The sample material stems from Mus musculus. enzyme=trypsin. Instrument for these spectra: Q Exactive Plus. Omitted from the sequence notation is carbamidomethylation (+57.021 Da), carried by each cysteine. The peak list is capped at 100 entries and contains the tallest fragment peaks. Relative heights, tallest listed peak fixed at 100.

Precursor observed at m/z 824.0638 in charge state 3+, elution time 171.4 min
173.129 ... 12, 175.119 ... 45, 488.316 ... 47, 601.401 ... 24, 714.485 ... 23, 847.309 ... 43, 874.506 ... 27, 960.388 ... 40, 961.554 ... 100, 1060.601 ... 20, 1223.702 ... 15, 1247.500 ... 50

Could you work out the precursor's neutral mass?
First m/z − 1.00728, then × 3: 2469.170 Da.

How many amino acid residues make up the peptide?
Number of residues: 21.

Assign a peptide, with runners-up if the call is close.
CPQCTAEITGEYVSCLLSLLR (prob. 0.99)

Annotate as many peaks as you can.
  175.119 y1
  488.316 y4
  601.401 y5
  714.485 y6
  874.506 y7
  961.554 y8
  1060.601 y9
  1223.702 y10
  847.309 b7
  960.388 b8
  1247.500 b11

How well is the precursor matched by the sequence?
The deviation from the calculated m/z of 824.0640 is -0.3 ppm.

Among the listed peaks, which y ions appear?
y1, y4, y5, y6, y7, y8, y9 and y10.